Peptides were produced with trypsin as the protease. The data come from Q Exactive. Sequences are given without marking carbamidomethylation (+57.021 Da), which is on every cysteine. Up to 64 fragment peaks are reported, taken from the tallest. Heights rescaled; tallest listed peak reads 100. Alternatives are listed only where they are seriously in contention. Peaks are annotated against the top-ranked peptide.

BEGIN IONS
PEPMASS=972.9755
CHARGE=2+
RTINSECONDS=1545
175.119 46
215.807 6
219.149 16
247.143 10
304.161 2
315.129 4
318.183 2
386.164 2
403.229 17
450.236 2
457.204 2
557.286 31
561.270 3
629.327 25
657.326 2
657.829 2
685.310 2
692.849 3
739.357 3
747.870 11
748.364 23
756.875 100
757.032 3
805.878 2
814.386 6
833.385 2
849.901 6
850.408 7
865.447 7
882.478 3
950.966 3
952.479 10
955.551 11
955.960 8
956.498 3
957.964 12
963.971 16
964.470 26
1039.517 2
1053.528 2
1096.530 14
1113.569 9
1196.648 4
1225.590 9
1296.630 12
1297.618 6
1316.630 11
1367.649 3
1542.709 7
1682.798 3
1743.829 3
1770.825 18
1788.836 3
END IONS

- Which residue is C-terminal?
  It is arginine (R).

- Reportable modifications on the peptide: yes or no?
  No modification to report.

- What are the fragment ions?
  * 175.119 = y1
* 304.161 = y2
* 403.229 = y3
* 629.327 = y5
* 882.478 = y7
* 1113.569 = y10
* 557.286 = y10^2
* 657.326 = y12^2
* 692.849 = y13^2
* 756.875 = y14^2
* 814.386 = y15^2
* 849.901 = y16^2
* 247.143 = b2
* 318.183 = b3
* 561.270 = b5
* 1316.630 = b13
* 1542.709 = b15
* 1770.825 = b17
* 865.447 = y7-17
* 952.479 = y8-17
* 1039.517 = y9-17
* 1096.530 = y10-17
* 1225.590 = y11-17
* 1296.630 = y12-17
* 1367.649 = y13-17
* 747.870 = y14-18^2
* 748.364 = y14-17^2
* 805.878 = y15-17^2
* 219.149 = a2
* 963.971 = parent-18^2
* 964.470 = parent-17^2
* 315.129 = internal ADQ
* 386.164 = internal ADQA
* 657.829 = y12^2+i
* 850.408 = y16^2+i

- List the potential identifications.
  1. FVADQAAEGSSPRPEVER: 99%